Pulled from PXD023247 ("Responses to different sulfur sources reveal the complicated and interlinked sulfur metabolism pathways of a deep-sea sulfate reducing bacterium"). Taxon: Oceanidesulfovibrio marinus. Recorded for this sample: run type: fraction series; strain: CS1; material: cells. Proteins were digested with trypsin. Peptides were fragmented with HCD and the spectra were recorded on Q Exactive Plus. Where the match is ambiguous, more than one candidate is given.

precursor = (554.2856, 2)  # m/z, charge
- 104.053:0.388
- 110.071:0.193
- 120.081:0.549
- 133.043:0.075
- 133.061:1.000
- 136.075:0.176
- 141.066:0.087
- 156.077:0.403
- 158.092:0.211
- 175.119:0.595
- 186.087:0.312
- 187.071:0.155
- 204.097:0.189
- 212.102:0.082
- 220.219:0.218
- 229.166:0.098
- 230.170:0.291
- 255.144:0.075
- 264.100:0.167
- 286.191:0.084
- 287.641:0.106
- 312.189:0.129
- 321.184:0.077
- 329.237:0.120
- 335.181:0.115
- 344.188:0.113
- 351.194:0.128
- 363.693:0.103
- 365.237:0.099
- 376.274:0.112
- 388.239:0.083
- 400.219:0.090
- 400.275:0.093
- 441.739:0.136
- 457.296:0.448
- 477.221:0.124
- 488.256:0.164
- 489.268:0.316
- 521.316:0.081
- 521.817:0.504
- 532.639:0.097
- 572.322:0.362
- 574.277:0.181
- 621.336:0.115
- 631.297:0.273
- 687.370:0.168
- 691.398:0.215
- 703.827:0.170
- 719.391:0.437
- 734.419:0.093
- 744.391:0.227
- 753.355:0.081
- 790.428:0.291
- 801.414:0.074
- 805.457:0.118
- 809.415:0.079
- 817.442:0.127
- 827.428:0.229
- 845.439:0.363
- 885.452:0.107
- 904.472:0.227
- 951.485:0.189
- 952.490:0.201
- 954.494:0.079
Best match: [+229.1629]-TGPSFANAN - high, 99%
Mods: a TMT 6/10/11-plex tag on the N-terminus
Formula: C45[13C]4H75N12[15N]O16
Precursor mass error: +0.6 ppm
Explained intensity: 35%
Bonds covered: 6 of 8
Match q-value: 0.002
Protein match: ABC transporter substrate-binding protein (DQK91_19555, A0A6P1ZEQ2)
Residues: 176-184
Termini: one end was not made by the enzyme
Stretches of unproven order: T1-G2, P3-S4
Matched peaks: y1 133.061, y2 204.097, b2 388.239, b4 572.322, b5 719.391, b6 790.428, b7 904.472, y2-H2O 186.087, y2-NH3 187.071, a3 457.296, a5 691.398, F immonium 120.081, intact tag 230.170